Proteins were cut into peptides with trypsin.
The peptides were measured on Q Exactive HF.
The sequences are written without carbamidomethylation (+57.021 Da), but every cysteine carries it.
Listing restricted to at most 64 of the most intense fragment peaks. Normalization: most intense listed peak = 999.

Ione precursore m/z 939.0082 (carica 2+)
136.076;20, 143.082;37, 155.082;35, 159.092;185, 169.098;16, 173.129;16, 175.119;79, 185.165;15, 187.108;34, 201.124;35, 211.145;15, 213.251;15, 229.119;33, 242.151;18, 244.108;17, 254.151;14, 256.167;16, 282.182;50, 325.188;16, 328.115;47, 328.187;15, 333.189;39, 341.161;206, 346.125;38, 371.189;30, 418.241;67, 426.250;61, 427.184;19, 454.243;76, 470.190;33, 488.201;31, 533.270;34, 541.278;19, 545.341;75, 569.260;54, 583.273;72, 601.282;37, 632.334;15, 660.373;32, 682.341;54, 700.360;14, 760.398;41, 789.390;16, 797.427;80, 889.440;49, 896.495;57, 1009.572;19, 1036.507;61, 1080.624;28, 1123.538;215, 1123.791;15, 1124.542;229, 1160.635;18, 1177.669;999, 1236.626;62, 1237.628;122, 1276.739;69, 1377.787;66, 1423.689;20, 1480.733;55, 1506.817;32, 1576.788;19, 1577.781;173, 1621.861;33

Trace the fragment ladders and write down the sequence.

Given a precursor m/z of 939.0082 and a charge of 2+, the neutral mass equals 1876.002 Da.

y series, C-terminal end first, starting from the mass of water plus a proton (19.018):
y1 175.119: +156.101 = R
y3 333.189: +158.070 = a gap that may be A + S, or G + T (this step gives no order)
y5 545.341: +212.152 = a gap that may be L/I + V (this step gives no order)
y6 660.373: +115.032 = D
y7 797.427: +137.054 = H
y8 896.495: +99.068 = V
y9 1009.572: +113.077 = L/I
y10 1080.624: +71.052 = A
y11 1177.669: +97.045 = P
y12 1276.739: +99.070 = V
y13 1377.787: +101.048 = T
y14 1506.817: +129.030 = E
y15 1621.861: +115.044 = D
Intact peptide (MH+) less the final y ion: 255.15 = an unread stretch

From the N-terminus, the b series, with one proton (1.007) as its origin:
b2 143.082: +142.075 = perhaps A + A
b3 256.167: +113.085 = L/I
b4 371.189: +115.022 = D
b6 601.282: +230.093 = a gap that may be E + T, or M + V (this step gives no order)
b7 700.360: +99.078 = V

These steps get as far as (142.075 Da)LDETVPALVHD(212.152 Da)(158.070 Da)R, leaving the gaps open. Mass does not tell L from I, so L stands for either.

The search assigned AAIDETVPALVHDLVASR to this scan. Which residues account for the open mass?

AA weighs 142.074, for the gap of 142.075.
LV weighs 212.152, for the gap of 212.152.
AS weighs 158.069, for the gap of 158.070.
Whole peptide: calculated 1876.005 Da, measured 1876.002.

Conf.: 99%
Matched peaks: 175.119 [y1] | 333.189 [y3] | 545.341 [y5] | 660.373 [y6] | 797.427 [y7] | 896.495 [y8] | 1009.572 [y9] | 1080.624 [y10] | 1177.669 [y11] | 1276.739 [y12] | 1377.787 [y13] | 1506.817 [y14] | 1621.861 [y15] | 143.082 [b2] | 256.167 [b3] | 371.189 [b4] | 601.282 [b6] | 700.360 [b7] | 1160.635 [y11-NH3] | 583.273 [b6-H2O] | 682.341 [b7-H2O] | 169.098 [int. PA] | 173.129 [int. TV-CO] | 201.124 [int. TV] | 229.119 [int. ID] | 282.182 [int. PAL] | 328.115 [int. DET-H2O] | 328.187 [int. DLV] | 346.125 [int. DET]
Looks chimeric with: VSIPGWISFEQVDTAAR/2 at m/z 938.48, with 187.108 [b2] | 418.241 [y4] | 533.270 [y5] | 632.334 [y6] | 760.398 [y7] | 889.440 [y8] | 1036.507 [y9] | 1123.538 [y10] | 1236.626 [y11]